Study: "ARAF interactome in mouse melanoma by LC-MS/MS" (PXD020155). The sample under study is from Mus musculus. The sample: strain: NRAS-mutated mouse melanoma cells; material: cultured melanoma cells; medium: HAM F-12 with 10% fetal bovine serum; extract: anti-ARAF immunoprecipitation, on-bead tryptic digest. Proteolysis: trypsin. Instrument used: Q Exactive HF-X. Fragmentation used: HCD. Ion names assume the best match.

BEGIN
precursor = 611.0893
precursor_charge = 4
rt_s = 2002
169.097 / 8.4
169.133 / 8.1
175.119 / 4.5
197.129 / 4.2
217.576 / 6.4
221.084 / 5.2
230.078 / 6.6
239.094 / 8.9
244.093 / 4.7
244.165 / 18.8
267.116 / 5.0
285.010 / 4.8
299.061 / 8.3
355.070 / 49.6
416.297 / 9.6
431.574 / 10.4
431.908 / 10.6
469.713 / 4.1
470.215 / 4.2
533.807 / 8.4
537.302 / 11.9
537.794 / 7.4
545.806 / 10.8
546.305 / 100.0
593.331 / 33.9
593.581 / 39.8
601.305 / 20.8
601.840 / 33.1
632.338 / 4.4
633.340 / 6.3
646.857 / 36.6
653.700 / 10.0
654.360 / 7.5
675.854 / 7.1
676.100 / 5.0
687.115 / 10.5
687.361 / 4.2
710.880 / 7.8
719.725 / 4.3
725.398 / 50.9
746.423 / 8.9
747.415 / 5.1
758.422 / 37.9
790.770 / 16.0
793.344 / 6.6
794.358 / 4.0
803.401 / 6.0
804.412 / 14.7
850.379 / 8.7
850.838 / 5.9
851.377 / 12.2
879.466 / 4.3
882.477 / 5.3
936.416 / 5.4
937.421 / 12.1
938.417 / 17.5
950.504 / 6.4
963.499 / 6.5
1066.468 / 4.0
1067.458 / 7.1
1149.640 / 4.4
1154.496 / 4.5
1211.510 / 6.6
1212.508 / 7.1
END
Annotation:
* 175.12 = y(1)
* 533.81 = y(9)++
* 646.86 = y(11)++
* 431.57 = y(11)+++
* 746.42 = y(13)++
* 653.70 = y(17)+++
* 725.40 = y(19)+++
* 758.42 = y(20)+++
* 790.77 = y(21)+++
* 593.33 = y(21)++++
* 169.10 = b(2)
* 950.50 = b(9)
* 1149.64 = b(11)
* 431.91 = y(11)+++ isotope
* 593.58 = y(21)++++ isotope
Peptide candidates:
  APVSQPRVDAKPEVQSQPPRVR - 0.90
Modifications: none
Calculated mass: 2440.3299 Da
Mass error: -0.7 ppm
Taxon: Mus musculus
Stretches of unproven order: S4-Q5, P6-D9, A10-K11, P12-E13, V14-V21